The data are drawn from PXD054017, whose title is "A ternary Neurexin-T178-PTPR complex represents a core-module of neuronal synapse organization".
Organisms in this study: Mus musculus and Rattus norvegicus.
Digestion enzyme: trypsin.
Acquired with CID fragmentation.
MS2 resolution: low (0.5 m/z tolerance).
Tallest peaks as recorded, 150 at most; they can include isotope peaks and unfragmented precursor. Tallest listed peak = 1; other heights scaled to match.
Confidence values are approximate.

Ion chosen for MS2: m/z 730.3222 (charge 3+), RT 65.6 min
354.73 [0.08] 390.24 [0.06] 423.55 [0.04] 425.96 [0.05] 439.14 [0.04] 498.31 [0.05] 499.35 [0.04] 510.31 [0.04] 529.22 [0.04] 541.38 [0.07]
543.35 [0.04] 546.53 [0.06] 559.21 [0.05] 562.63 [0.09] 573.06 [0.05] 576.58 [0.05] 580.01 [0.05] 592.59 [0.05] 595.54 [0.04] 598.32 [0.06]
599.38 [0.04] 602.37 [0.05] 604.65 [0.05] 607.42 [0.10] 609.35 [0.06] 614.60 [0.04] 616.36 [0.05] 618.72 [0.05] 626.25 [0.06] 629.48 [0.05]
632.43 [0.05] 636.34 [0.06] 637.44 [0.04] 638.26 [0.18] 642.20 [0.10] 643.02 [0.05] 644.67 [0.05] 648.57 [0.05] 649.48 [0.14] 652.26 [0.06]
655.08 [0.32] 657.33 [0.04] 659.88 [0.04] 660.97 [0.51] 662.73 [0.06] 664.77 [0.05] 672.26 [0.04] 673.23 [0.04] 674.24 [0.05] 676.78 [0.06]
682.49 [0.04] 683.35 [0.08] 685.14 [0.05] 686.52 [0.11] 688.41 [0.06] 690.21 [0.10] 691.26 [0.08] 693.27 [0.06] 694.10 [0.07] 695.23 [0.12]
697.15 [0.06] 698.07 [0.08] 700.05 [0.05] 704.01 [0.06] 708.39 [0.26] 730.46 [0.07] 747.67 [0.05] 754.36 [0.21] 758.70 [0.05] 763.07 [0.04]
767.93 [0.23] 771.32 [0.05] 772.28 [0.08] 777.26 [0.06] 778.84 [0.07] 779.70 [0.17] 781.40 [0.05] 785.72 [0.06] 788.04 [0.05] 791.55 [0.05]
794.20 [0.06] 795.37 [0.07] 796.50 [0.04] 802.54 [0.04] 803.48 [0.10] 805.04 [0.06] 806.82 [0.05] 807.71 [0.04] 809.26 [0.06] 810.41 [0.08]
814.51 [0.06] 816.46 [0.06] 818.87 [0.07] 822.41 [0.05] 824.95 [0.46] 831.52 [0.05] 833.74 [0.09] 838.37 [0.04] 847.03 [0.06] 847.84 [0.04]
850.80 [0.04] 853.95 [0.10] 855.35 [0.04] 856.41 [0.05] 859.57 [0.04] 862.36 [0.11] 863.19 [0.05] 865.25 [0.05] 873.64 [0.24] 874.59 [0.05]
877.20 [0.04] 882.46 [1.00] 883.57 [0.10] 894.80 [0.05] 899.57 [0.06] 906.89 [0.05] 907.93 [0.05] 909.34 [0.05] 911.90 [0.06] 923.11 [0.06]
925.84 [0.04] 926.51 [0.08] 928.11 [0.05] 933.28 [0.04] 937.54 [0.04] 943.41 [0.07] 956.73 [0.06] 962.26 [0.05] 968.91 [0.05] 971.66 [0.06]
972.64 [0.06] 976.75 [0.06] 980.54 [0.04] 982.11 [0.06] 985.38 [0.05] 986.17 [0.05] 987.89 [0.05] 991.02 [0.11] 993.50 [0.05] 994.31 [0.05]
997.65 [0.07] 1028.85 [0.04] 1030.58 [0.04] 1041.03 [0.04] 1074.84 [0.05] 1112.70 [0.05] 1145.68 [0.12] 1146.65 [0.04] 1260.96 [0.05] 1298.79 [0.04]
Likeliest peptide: (pyro)-QPGC(cam)DNVC(cam)YDAFAPLSHVR - near certain
Chemical formula: C94H137N27O30S2; Calculated monoisotopic mass: 2187.9466 Da; Share of listed intensity explained: 35%; Stretches of unproven order: Q1-P2, C8-Y9, P14-L15, S16-R19
Fragment assignments:
498.31 → y4+
708.39 → y6+ +PL
354.73 → y6++
779.70 → y7+ +A
926.51 → y8+ +F
997.65 → y9+ +A
1112.70 → y10+ +D
767.93 → y13++ +VC(cam)Y
824.95 → y14++ +N
882.46 → y15++ +D
642.20 → y16+++ +C(cam)
991.02 → y17++ +G
660.97 → y17+++
655.08 → b6+
754.36 → b7+ +V
873.64 → y15-H2O++
638.26 → y11++ or b6-NH3+